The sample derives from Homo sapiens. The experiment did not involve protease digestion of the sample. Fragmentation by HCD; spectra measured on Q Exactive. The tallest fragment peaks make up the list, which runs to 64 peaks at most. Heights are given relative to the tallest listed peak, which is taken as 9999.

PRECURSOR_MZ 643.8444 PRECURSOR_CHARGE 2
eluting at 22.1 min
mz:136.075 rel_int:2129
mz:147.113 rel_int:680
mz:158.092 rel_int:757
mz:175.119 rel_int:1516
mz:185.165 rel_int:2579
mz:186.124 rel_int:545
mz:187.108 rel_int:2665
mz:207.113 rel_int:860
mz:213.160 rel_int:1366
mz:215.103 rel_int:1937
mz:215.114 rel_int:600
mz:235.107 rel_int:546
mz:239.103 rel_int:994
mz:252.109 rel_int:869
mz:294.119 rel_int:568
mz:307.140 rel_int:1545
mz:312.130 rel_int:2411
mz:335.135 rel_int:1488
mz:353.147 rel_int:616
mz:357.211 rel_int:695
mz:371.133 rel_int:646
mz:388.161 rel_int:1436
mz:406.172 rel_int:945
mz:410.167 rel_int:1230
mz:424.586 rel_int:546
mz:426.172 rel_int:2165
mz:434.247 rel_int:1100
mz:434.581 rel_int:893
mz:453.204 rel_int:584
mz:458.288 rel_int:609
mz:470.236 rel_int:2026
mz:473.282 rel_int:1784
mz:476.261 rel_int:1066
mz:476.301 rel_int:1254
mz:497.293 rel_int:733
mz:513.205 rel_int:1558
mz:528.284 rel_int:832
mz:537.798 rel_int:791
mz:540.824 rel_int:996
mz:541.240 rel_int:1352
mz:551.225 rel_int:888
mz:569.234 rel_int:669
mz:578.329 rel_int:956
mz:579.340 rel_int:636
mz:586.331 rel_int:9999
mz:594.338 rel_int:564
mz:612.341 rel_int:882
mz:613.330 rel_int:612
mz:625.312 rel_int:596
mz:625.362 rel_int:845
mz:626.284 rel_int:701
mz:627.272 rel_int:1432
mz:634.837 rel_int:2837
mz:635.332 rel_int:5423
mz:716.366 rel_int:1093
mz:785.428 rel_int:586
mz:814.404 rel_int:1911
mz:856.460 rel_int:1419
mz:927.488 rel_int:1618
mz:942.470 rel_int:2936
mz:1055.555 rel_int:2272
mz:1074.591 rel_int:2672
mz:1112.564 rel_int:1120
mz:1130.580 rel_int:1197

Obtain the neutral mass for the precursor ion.
First m/z − 1.00728, then × 2: 1285.674 Da.

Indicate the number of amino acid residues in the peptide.
Residues: 11.

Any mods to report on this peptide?
No, there is none to report.

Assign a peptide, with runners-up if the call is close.
- DVISRNEIQGR [confident]

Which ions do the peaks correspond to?
y1-NH3 (158.09), y1 (175.12), VI-CO internal (185.17), a2 (187.11), VI internal (213.16), b2 (215.10), y2-NH3 (215.11), y4 (473.28), y10^2 (586.33), p-H2O^2 (634.84), p-NH3^2 (635.33), y6 (716.37), b7 (814.40), b8 (927.49), y8-NH3 (942.47), b9 (1055.56), b10 (1112.56)

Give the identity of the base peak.
m/z 586.331, ion y10^2, the last 10 residues (VISRNEIQGR), charge 2+.

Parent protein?
NF-kappa-B-repressing factor (NKRF, O15226), residues 529 to 539.

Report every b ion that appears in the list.
b2, b7, b8, b9 and b10.

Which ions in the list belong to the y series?
y1, y4, y6 and y10.